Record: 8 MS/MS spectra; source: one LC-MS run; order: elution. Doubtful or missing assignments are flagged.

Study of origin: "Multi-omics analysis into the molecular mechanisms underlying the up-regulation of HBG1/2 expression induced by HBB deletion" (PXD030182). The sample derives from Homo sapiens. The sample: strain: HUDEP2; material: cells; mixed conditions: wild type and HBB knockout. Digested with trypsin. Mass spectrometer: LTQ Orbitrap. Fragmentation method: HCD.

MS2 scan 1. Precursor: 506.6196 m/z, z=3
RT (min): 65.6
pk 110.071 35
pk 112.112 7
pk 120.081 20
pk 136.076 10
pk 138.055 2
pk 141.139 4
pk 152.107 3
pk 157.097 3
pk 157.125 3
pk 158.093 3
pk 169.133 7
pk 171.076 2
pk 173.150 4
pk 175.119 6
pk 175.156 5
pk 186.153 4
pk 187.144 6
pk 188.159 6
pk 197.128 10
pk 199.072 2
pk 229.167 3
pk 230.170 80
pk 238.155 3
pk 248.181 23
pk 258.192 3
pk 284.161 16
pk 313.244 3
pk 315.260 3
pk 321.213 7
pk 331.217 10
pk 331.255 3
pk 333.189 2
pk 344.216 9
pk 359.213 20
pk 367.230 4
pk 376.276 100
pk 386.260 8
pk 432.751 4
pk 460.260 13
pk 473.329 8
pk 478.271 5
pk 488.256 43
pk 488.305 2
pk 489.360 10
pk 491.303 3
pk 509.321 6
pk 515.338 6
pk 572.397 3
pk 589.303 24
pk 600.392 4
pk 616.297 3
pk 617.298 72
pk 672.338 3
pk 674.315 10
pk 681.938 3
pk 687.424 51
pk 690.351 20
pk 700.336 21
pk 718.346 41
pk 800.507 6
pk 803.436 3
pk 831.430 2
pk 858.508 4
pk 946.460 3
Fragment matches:
y_1: 376.276
y_2: 489.360
y_3: 572.397
y_4: 687.424
y_4 2+: 344.216
y_5: 800.507
b_1: 359.213
b_2: 488.256
b_3: 617.298
b_4: 718.346
b_5: 831.430
b_6: 946.460
b_4-H2O: 700.336
a_1: 331.217
a_2: 460.260
a_3: 589.303
a_4: 690.351
a_5: 803.436
internal T[-18.0106]I-CO: 169.133
internal DT[-18.0106]-CO: 171.076
internal T[-18.0106]I: 197.128
internal DT[-18.0106]: 199.072
tag ion: 230.170
Rank 1: [+229.1629]-EEETLDT[-18.0106]IK[+229.1629], probability 85%

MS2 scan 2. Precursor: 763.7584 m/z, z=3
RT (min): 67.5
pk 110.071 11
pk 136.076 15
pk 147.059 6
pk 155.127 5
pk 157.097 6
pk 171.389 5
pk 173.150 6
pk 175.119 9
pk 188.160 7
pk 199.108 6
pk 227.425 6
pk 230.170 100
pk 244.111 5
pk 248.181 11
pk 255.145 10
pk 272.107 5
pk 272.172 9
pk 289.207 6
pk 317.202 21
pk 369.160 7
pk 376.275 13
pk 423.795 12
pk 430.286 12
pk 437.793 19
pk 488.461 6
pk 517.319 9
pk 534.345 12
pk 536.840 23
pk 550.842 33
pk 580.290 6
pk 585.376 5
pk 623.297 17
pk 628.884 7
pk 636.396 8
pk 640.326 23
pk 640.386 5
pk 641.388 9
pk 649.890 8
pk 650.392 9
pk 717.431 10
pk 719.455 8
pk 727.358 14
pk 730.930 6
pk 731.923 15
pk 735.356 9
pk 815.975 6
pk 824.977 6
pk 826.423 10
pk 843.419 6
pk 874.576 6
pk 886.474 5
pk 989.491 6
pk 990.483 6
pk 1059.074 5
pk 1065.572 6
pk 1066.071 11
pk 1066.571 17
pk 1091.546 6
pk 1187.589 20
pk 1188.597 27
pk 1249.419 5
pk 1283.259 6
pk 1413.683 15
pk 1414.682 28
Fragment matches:
y_1: 175.119
y_2: 272.172
y_5: 640.326
y_6: 727.358
y_7: 826.423
y_8: 989.491
y_10: 1187.589
y_12: 1413.683
b_1: 317.202
b_2: 430.286
b_3: 517.319
b_4: 874.576
b_4 2+: 437.793
b_6 2+: 550.842
b_8 2+: 649.890
y_2-NH3: 255.145
y_5-NH3: 623.297
a_1: 289.207
internal PPC[+71.0371]: 369.160
Imm-Y: 136.076
tag ion: 230.170
b_8 2+ 13C: 650.392
y_10 13C: 1188.597
y_12 13C: 1414.682
Rank 1: [+229.1629]-SLSK[+229.1629]PEPTYVSPPC[+71.0371]PR as its M+2 isotope, probability 90%

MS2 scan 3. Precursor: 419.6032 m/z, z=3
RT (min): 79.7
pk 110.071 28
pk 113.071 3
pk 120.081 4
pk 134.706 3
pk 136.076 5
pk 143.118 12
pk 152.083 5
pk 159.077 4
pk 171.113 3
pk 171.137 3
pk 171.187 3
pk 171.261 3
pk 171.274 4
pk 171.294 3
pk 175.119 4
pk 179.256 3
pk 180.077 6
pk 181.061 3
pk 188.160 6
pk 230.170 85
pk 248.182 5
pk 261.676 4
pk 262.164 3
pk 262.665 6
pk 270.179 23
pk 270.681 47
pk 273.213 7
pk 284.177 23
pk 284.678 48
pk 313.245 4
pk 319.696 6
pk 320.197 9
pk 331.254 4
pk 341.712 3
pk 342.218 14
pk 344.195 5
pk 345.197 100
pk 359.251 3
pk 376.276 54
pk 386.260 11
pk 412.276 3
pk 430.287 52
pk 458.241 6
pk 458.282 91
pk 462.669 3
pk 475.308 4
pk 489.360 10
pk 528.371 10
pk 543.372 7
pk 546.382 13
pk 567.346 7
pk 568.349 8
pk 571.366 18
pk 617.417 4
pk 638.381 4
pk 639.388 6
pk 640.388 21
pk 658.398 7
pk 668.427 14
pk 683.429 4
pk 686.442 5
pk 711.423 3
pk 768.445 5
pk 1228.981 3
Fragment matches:
y_1: 376.276
y_2: 489.360
y_3: 546.382
y_4: 617.417
y_5: 686.442
b_1: 345.197
b_2: 458.282
b_3: 571.366
b_4: 640.388
b_5: 711.423
b_6: 768.445
y_1-NH3: 359.251
y_3-H2O: 528.371
y_5-H2O: 668.427
a_2: 430.287
a_3: 543.372
a_5: 683.429
internal GL-CO: 143.118
internal GL: 171.113
tag ion: 230.170
Rank 1: [+229.1629]-DLIS[-18.0106]AGLK[+229.1629], probability 90%

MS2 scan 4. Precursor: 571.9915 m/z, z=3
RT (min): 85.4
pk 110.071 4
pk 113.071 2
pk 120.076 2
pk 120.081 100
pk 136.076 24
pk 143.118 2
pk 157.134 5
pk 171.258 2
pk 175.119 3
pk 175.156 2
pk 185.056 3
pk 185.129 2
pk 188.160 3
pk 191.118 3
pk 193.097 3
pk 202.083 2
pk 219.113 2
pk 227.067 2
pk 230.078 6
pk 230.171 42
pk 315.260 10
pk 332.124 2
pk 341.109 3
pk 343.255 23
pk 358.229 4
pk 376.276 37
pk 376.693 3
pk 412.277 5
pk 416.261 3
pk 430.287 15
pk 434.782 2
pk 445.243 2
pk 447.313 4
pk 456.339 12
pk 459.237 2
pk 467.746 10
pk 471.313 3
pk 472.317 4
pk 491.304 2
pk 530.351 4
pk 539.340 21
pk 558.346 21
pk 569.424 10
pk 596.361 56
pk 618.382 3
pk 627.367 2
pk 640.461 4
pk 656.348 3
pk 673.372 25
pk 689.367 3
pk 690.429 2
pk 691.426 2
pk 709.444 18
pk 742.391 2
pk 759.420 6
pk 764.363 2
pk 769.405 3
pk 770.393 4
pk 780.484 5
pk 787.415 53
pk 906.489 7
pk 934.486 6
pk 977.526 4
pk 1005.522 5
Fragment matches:
y_1: 376.276
y_2: 539.340
y_3: 596.361
y_4: 709.444
y_5: 780.484
b_1: 343.255
b_2: 430.287
b_3: 558.346
b_4: 673.372
b_5: 787.415
b_6: 934.486
b_7: 1005.522
b_2-H2O: 412.277
b_4-NH3: 656.348
b_5-H2O: 769.405
b_5-NH3: 770.393
a_1: 315.260
a_3: 530.351
a_5: 759.420
a_6: 906.489
a_7: 977.526
internal AL-CO: 157.134
internal AL: 185.129
internal FA-CO: 191.118
internal N[+0.9840]N-CO: 202.083
internal FA: 219.113
internal N[+0.9840]N: 230.078
Imm-F: 120.081
Imm-Y: 136.076
tag ion: 230.171
Rank 1: [+229.1629]-LSQN[+0.9840]NFALGYK[+229.1629], probability 98%

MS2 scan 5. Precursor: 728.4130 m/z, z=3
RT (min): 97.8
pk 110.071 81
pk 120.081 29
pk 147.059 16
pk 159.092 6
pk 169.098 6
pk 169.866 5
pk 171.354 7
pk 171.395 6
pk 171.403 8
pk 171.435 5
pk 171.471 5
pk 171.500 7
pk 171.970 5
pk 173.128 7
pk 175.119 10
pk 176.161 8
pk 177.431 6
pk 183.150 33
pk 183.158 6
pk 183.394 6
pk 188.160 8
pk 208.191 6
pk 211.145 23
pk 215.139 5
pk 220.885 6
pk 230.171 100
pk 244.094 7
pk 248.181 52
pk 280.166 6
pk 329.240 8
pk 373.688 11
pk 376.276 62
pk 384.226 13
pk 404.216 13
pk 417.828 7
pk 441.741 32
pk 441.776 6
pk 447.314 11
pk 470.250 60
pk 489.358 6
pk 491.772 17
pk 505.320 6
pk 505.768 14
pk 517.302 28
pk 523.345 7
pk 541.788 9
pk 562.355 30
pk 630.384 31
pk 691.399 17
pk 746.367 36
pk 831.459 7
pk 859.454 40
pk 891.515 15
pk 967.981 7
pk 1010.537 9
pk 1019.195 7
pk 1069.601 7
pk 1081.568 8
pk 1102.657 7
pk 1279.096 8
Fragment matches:
y_1: 376.276
y_2: 562.355
y_3: 691.399
y_5: 891.515
b_1: 404.216
b_2: 517.302
b_3: 630.384
b_4 2+: 384.226
b_5 2+: 441.741
b_6 2+: 470.250
b_7: 1010.537
b_7 2+: 505.768
b_8: 1081.568
internal AP: 169.098
internal PI-CO: 183.150
internal PI: 211.145
internal DGA: 244.094
Imm-H: 110.071
Imm-W: 159.092
tag ion: 230.171
Rank 1: [+229.1629]-C[+71.0371]LIHDGAAPISLEWK[+229.1629] as its M+1 isotope, probability 90%

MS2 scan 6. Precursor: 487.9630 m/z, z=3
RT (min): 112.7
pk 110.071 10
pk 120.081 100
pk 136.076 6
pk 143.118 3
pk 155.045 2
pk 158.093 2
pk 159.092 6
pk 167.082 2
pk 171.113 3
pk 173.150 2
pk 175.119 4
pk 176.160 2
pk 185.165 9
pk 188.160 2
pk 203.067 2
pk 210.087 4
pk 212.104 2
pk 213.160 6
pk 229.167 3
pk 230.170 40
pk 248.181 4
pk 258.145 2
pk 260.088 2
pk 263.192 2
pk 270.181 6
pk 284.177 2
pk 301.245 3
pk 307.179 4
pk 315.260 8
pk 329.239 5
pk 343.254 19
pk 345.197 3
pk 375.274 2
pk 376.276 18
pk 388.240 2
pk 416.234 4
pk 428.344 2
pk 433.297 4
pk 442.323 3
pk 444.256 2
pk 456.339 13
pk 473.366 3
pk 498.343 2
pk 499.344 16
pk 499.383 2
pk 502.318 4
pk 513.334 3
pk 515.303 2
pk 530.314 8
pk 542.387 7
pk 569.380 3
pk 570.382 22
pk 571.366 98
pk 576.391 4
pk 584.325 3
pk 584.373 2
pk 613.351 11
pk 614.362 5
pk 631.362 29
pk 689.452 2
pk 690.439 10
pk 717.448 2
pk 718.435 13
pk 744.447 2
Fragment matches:
y_1: 376.276
y_2: 433.297
y_3: 502.318
y_4: 631.362
y_5: 744.447
b_1: 343.254
b_2: 456.339
b_3: 571.366
b_4: 718.435
y_4-H2O: 613.351
y_4-H2O 2+: 307.179
a_1: 315.260
a_2: 428.344
a_4: 690.439
Imm-F: 120.081
tag ion: 230.170
Rank 1: [+229.1629]-LIDFLES[-18.0106]GK[+229.1629], probability 85%; or [+229.1629]-LIDFLE[-18.0106]SGK[+229.1629], probability 5%

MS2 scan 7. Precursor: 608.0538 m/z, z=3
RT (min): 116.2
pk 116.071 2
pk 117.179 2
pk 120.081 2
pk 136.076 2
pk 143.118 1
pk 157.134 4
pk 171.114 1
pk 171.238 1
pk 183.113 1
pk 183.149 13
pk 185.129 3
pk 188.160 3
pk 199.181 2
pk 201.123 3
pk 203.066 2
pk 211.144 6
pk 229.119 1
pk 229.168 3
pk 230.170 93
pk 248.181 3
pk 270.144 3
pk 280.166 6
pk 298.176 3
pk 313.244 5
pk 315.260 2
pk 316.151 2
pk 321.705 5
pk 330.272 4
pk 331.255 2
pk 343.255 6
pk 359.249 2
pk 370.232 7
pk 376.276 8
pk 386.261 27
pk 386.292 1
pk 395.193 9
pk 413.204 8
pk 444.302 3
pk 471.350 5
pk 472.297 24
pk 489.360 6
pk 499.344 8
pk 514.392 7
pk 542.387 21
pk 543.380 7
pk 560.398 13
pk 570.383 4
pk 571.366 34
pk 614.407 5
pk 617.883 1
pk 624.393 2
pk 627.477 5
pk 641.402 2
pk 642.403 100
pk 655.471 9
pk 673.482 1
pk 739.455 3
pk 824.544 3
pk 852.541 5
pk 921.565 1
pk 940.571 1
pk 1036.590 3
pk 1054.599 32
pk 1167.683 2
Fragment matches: none
Rank 1: not identified

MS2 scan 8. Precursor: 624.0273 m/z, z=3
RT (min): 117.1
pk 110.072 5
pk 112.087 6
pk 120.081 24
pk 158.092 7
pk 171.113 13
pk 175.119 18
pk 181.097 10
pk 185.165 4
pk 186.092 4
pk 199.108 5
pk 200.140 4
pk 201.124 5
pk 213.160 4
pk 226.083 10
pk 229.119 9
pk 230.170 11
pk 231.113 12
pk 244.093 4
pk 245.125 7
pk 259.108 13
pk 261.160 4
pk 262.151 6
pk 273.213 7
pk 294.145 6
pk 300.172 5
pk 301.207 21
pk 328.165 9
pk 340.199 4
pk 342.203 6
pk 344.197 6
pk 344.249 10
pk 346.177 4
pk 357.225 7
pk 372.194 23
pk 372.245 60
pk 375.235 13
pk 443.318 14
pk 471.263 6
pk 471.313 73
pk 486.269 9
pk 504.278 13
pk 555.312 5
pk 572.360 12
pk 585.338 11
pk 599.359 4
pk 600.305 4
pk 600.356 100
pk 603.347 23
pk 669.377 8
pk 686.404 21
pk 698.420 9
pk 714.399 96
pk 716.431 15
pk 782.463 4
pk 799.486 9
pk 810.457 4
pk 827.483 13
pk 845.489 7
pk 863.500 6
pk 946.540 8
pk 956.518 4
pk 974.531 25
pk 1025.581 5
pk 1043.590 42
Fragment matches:
y_1: 175.119
y_2: 262.151
y_3: 375.235
y_4: 504.278
y_5: 603.347
y_6: 716.431
y_7: 863.500
y_8: 946.540
y_9: 1043.590
b_1: 301.207
b_2: 372.245
b_3: 471.313
b_4: 600.356
b_5: 714.399
b_6: 827.483
y_1-NH3: 158.092
y_2-NH3: 245.125
y_3-H2O: 357.225
y_4-H2O: 486.269
y_5-H2O: 585.338
y_6-H2O: 698.420
y_7-H2O: 845.489
y_9-H2O: 1025.581
b_6-NH3: 810.457
a_1: 273.213
a_2: 344.249
a_3: 443.318
a_4: 572.360
a_5: 686.404
a_6: 799.486
internal AV: 171.113
internal PT[-18.0106]: 181.097
internal LV-CO: 185.165
internal LS: 201.124
internal LV: 213.160
internal EN-H2O: 226.083
internal VE: 229.119
internal T[-18.0106]F: 231.113
internal EN: 244.093
internal FL: 261.160
internal PT[-18.0106]F: 328.165
internal LVE: 342.203
internal T[-18.0106]FL: 344.197
Imm-R-NH3: 112.087
Imm-F: 120.081
tag ion: 230.170
Rank 1: [+229.1629]-AAVENLPT[-18.0106]FLVELSR, probability 90%